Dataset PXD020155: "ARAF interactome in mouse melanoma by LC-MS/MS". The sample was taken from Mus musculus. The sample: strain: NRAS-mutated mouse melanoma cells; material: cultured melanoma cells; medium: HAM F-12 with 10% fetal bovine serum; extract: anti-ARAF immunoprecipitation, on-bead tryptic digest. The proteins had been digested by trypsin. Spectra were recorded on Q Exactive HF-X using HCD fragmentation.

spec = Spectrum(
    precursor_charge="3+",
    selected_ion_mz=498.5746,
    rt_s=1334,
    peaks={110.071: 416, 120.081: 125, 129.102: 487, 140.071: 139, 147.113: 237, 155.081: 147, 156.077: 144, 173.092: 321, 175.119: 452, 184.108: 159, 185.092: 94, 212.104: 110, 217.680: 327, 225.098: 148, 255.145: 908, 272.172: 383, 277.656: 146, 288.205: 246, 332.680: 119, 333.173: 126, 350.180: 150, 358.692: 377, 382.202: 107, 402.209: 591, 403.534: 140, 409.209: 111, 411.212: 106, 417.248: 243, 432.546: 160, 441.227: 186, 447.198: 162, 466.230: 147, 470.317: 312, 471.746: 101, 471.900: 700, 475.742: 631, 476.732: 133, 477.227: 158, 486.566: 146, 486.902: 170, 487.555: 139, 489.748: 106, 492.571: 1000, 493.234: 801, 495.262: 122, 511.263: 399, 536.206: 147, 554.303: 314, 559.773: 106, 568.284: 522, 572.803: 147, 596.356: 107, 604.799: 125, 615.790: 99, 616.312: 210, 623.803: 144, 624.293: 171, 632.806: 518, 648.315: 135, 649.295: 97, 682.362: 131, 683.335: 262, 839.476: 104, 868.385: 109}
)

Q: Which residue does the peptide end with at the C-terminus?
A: R, that is, arginine.

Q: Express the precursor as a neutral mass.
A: From (m/z − 1.00728) × 3 we get 1492.702 Da.

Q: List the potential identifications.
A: QTENAFSPSRSGGR 0.99

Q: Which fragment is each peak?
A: 175.119 y1; 358.692 y7++; 402.209 y8++; 475.742 y9++; 511.263 y10++; 568.284 y11++; 632.806 y12++; 683.335 y13++; 559.773 b10++; 350.180 y7-NH3++; 623.803 y12-H2O++; 624.293 y12-NH3++; 212.104 b2-H2O; 492.571 prec-H2O+++; 120.081 imm. F

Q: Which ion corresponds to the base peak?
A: Ion: prec-H2O+++. m/z: 492.571. Corresponds to the whole peptide after loss of water.

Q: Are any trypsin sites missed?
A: 1 skipped, after R10.

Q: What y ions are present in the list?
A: y1, y7, y8, y9, y10, y11, y12 and y13.